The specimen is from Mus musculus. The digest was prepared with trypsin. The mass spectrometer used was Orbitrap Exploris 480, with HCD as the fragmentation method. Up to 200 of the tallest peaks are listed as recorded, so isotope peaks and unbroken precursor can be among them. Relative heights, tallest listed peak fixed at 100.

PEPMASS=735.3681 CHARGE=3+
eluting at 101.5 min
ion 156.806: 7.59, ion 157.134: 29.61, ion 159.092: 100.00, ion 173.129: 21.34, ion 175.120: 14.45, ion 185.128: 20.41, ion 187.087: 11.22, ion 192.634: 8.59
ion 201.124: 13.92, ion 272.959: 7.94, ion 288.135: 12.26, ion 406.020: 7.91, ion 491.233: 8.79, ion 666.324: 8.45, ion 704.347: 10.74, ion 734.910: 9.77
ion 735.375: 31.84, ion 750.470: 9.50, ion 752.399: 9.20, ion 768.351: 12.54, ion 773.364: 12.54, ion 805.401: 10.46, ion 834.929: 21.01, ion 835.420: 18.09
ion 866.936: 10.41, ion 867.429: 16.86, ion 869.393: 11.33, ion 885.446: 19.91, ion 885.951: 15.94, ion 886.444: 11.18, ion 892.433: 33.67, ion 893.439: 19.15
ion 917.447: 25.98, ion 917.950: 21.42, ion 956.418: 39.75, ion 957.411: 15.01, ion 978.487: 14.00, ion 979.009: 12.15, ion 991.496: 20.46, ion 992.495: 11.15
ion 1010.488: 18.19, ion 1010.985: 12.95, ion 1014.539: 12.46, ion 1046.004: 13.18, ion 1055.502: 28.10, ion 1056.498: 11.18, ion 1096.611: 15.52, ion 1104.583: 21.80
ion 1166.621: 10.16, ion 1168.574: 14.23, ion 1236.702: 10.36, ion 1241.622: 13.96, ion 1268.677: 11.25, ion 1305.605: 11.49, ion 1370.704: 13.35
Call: LAWTGIQEHLVSTGFNQM[+15.9949]R (0.99)
Mods: oxidation on M18
Monoisotopic mass: 2203.0844 Da
Cleavages seen: 10 of 18
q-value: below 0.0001
Protein: Coronin-7 (Coro7, Q9D2V7)
Protein positions: 218-236
Protein's organism: Mus musculus
Neutral mass: 2203.082 Da
Annotation: 157.134 a2+ | 159.092 immonium W | 175.120 y1+ | 185.128 b2+ | 288.135 int WT | 704.347 y6-CH4SO+ | 752.399 b7-H2O+ | 768.351 y6+ | 773.364 y13-NH3++ | 834.929 y15-CH4SO++ | 866.936 y15++ | 869.393 y7+ | 885.446 y16-CH4SO++ | 885.951 y16-CH4SO++ isotope | 892.433 y8-CH4SO+ | 893.439 y8-CH4SO+ isotope | 917.447 y16++ | 917.950 y16++ isotope | 956.418 y8+ | 978.487 y17-CH4SO++ | 991.496 y9-CH4SO+ | 992.495 y9-CH4SO+ isotope | 1010.488 y17++ | 1010.985 y17++ isotope | 1046.004 y18++ | 1055.502 y9+ | 1056.498 y9+ isotope | 1104.583 y10-CH4SO+ | 1168.574 y10+